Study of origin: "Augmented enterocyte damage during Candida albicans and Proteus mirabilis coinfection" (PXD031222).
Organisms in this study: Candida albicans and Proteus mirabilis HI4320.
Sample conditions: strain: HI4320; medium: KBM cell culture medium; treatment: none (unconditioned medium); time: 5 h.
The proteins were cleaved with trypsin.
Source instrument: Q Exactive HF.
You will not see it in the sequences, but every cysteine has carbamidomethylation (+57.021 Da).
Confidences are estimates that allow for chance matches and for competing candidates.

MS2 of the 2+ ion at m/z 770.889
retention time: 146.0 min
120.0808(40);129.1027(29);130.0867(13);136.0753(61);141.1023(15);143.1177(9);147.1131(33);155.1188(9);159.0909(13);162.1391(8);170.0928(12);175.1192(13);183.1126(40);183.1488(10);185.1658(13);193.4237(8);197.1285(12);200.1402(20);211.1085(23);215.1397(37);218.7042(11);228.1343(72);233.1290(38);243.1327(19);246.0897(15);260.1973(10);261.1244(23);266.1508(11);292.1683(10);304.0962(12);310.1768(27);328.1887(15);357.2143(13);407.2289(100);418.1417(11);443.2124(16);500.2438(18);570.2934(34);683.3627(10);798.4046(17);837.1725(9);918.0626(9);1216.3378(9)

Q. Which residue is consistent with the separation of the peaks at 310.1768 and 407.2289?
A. The spacing of 97.0521 matches proline (P), whose residue mass is 97.0528.

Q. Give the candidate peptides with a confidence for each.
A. LNMGDVIDIYPYK (confidence 0.99)

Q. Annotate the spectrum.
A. 407.23 (y3+), 228.13 (b2+), 136.08 (imm(Y)), 233.13 (internal YP-CO), 570.29 (y4+), 147.11 (y1+), 129.10 (y1-H2O+), 310.18 (y2+), 261.12 (internal YP), 211.11 (b2-NH3+), 200.14 (a2+), 798.40 (y6+), 443.21 (internal DVID), 246.09 (internal NM), 328.19 (internal DVI), 130.09 (y1-NH3+), 304.10 (internal MGD), 418.14 (internal NMGD), 292.17 (y2-H2O+)

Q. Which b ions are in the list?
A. b2.

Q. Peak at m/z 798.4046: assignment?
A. The m/z 798.4046 peak is y6+, meaning the last 6 residues (DIYPYK), charge 1+.

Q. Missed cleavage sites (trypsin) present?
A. No missed sites.

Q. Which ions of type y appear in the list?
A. y1, y2, y3, y4 and y6.